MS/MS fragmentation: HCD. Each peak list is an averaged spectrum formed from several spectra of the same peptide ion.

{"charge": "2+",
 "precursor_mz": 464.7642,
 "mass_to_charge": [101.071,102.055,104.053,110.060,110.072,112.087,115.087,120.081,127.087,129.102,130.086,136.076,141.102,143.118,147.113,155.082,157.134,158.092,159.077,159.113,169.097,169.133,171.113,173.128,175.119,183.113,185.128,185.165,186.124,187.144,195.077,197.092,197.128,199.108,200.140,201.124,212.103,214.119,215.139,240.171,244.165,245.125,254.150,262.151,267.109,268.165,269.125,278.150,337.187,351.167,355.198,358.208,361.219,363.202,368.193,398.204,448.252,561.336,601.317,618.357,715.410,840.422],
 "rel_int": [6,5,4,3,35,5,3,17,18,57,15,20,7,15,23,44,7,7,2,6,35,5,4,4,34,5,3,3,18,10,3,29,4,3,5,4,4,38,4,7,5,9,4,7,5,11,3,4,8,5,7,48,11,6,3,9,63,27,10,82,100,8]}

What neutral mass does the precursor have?
927.514 Da = 2 × (m/z − 1.00728).

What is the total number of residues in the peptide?
Residues: 9.

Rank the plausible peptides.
{"VNPGISVSR": "near certain"}

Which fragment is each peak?
y1 +R = 175.12, y2 +S = 262.15, y3 +V = 361.22, y4 +S = 448.25, y5 +I = 561.34, y6 +G = 618.36, y7 +P = 715.41, y7++ = 358.21, b2 +VN = 214.12, b4 +PG = 368.19, y1-NH3 = 158.09, y2-NH3 = 245.13, b2-NH3 = 197.09, b4-NH3 = 351.17, a2 = 186.12, internal PG-CO = 127.09, internal GI-CO = 143.12, internal PG = 155.08, internal GI = 171.11, internal IS-CO = 173.13, internal IS-H2O = 183.11, internal IS = 201.12, internal NP = 212.10, internal PGI = 268.17, internal NPG = 269.13, internal PGIS = 355.20, R-NH3 immonium = 112.09